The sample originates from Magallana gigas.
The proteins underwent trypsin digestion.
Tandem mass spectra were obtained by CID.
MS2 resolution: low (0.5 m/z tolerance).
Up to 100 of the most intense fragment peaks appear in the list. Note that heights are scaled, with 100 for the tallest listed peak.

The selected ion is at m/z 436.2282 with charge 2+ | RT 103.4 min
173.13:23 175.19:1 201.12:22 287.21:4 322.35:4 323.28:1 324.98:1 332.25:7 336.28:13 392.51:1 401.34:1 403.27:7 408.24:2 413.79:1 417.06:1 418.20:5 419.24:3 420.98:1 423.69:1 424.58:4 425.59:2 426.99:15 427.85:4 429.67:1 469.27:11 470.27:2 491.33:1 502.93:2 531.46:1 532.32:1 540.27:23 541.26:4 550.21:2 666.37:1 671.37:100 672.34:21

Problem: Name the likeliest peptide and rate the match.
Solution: SIMAFFR
Conf.: 99%

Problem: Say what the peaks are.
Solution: y5 671.37, a2 173.13, y4 540.27, b2 201.12, y5 isotope 672.34, y5++ 336.28, y3 469.27, b3 332.25, b4 403.27, y2 322.35, y4 isotope 541.26, y3 isotope 470.27

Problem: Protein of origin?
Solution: Cytochrome P450 3A29 (CGI_10022185, K1QM68), residues 565 to 571 (other genes whose proteins hold it: 2).